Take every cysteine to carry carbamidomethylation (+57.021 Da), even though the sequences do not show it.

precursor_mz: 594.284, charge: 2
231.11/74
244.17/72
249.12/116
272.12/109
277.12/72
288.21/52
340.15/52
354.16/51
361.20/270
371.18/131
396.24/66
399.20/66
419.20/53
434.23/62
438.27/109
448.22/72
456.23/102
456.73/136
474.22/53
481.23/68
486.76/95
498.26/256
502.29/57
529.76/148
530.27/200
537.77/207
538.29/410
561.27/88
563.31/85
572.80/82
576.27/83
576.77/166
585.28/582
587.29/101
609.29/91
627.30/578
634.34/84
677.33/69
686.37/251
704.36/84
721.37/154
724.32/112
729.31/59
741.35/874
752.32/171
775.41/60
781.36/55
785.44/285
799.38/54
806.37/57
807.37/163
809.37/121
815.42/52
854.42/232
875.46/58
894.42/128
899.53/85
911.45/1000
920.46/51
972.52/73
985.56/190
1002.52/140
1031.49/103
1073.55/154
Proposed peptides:
1) EFGLNEHWR | 99%
Formula: C54H74N16O15
Theoretical neutral mass: 1186.5520 Da
Intensity explained: 49%
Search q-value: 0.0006
Residues whose order the peaks leave open: W8-R9
Fragment annotation:
231.11/74 [?]
244.17/72 [?]
249.12/116 [a2]
272.12/109 [?]
277.12/72 [b2]
288.21/52 [?]
340.15/52 [?]
354.16/51 [?]
361.20/270 [y2]
371.18/131 [?]
396.24/66 [?]
399.20/66 [?]
419.20/53 [y6-NH3++]
434.23/62 [?]
438.27/109 [?]
448.22/72 [?]
456.23/102 [y7++]
456.73/136 [?]
474.22/53 [?]
481.23/68 [y3-NH3]
486.76/95 [?]
498.26/256 [y3]
502.29/57 [?]
529.76/148 [y8++]
530.27/200 [?]
537.77/207 [?]
538.29/410 [?]
561.27/88 [b5]
563.31/85 [?]
572.80/82 [?]
576.27/83 [?]
576.77/166 [?]
585.28/582 [precursor-H2O++]
587.29/101 [?]
609.29/91 [y4-H2O]
627.30/578 [y4]
634.34/84 [?]
677.33/69 [?]
686.37/251 [?]
704.36/84 [?]
721.37/154 [?]
724.32/112 [y5-NH3]
729.31/59 [?]
741.35/874 [y5]
752.32/171 [?]
775.41/60 [?]
781.36/55 [?]
785.44/285 [?]
799.38/54 [?]
806.37/57 [?]
807.37/163 [?]
809.37/121 [b7-H2O]
815.42/52 [?]
854.42/232 [y6]
875.46/58 [?]
894.42/128 [y7-NH3]
899.53/85 [?]
911.45/1000 [y7]
920.46/51 [?]
972.52/73 [?]
985.56/190 [?]
1002.52/140 [?]
1031.49/103 [?]
1073.55/154 [?]

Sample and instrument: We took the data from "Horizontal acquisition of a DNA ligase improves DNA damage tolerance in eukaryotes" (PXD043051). Taxon: Adineta vaga. Sample details: material: whole animal soluble protein extract. The protease here was trypsin. The instrument was timsTOF Pro.